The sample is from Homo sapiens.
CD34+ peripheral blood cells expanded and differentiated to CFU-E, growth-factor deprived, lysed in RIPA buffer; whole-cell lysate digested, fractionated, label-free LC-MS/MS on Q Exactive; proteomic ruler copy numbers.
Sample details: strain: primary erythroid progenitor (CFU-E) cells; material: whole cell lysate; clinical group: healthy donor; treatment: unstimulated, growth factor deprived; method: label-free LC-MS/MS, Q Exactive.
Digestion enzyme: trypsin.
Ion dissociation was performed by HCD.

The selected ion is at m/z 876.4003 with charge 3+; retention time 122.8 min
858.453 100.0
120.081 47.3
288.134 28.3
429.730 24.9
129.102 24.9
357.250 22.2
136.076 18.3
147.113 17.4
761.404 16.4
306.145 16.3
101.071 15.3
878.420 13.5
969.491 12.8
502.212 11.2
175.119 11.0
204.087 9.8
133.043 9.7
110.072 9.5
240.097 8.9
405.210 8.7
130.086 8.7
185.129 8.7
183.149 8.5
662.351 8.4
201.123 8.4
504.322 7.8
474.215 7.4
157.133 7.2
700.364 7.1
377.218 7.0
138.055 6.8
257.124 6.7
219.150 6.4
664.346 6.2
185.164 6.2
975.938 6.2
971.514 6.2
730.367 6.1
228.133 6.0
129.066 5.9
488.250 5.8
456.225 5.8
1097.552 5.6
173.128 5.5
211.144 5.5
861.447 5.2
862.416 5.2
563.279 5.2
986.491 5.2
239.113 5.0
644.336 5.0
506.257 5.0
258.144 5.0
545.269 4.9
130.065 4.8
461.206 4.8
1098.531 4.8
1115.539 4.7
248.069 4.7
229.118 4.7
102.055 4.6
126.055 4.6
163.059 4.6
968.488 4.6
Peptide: ASFVTGVNC(+57.02)ETSC(+57.02)VQ(+0.98)QPPC(+57.02)FPLK
Estimated confidence: 60%
Alternatives: ASFVTGVNC(+57.02)ETSC(+57.02)VQQ(+0.98)PPC(+57.02)FPLK - 35%
Too few site-determining ions to place the modification firmly.
Protein: Myeloperoxidase (MPO, P05164)
Protein's organism: Homo sapiens
Neutral mass: 2626.179 Da
Peak labels, assuming the first:
- immonium Q, 101.071
- immonium E, 102.055
- immonium F, 120.081
- y1-H2O, 129.102
- y1-NH3, 130.086
- immonium C(cam), 133.043
- y1, 147.113
- internal VT-CO, 173.128
- internal PL-CO, 183.149
- internal VT, 201.123
- internal PL, 211.144
- internal VQ(+0.98), 229.118
- internal SC(+57.02), 248.069
- internal VTG, 258.144
- b3-H2O, 288.134
- b3, 306.145
- y3, 357.250
- a4, 377.218
- b4, 405.210
- y7++, 429.730
- b5-H2O, 488.250
- internal PPC(+57.02)F, 502.212
- y4, 504.322
- b5, 506.257
- b6-H2O, 545.269
- b6, 563.279
- b7-H2O, 644.336
- b7, 662.351
- y5, 664.346
- y6, 761.404
- y7, 858.453
- y8-NH3, 969.491
- y9-NH3, 1098.531
- y9, 1115.539